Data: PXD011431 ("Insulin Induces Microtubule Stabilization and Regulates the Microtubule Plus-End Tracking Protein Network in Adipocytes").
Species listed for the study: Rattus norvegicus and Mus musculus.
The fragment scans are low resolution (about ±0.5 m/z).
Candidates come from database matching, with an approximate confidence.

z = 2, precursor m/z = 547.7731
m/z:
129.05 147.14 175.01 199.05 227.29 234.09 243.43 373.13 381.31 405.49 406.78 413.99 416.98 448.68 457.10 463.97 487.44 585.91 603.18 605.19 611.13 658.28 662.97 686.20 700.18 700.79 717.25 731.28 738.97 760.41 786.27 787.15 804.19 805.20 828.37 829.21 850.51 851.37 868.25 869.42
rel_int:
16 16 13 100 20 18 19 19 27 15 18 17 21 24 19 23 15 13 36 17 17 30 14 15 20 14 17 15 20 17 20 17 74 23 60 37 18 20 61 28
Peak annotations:
199.05,a2
868.25,y7
869.42,y7 iso1
463.97,y4
227.29,b2
234.09,y2
611.13,y5
147.14,y1
129.05,y1-H2O
First choice: LIEQM(ox)TESK
Probability correct: 0.99
Other candidates: none found
Modifications: oxidation on M5
Theoretical neutral mass: 1093.5325 Da
Precursor neutral mass: 1093.532 Da
Stretches of unproven order: E3-Q4, T6-E7